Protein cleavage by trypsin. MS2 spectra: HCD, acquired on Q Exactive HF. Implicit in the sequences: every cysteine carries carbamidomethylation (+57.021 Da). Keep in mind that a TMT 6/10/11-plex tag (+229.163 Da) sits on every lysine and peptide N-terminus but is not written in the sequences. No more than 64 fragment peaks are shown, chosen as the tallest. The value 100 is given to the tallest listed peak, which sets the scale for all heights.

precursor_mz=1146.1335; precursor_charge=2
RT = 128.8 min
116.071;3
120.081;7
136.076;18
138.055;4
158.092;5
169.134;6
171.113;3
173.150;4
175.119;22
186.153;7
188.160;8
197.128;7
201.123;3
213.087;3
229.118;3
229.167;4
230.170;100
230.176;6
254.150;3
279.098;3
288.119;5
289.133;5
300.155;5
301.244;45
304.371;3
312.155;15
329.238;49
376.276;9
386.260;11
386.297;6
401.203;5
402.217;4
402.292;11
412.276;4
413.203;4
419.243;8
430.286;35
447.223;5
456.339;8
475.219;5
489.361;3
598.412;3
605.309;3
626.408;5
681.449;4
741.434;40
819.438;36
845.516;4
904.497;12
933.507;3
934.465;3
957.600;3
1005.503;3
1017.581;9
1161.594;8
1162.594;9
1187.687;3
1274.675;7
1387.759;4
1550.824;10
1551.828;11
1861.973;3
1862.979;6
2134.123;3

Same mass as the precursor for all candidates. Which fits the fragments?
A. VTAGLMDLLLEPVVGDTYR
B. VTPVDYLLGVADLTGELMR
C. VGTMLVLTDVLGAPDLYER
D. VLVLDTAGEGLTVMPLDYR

It's B: VTPVDYLLGVADLTGELMR. Ion matches (b and y): 4 for A, 18 for B, 3 for C and 2 for D.

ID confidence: 99%
Peak annotations: 136.076 imm. Y, 158.092 y1-NH3, 169.134 PV-CO internal, 171.113 LG internal, 175.119 y1, 197.128 PV internal, 201.123 DL-CO internal, 229.118 DL internal, 230.170 whole tag, 279.098 DY internal, 288.119 TGE internal, 289.133 y2-NH3, 300.155 ADL internal, 301.244 a1, 312.155 PVD internal, 329.238 b1, 401.203 ADLT internal, 402.217 y3-NH3, 402.292 a2, 412.276 b2-H2O, 413.203 TPVD internal, 419.243 y3, 430.286 b2, 475.219 PVDY internal, 598.412 a4, 605.309 y5, 626.408 b4, 741.434 b5, 819.438 y7, 904.497 b6, 934.465 y8, 1005.503 y9, 1017.581 b7, 1161.594 y11, 1162.594 y11 iso1, 1187.687 b9, 1274.675 y12, 1387.759 y13, 1550.824 y14, 1551.828 y14 iso1, 1861.973 y17, 1862.979 y17 iso1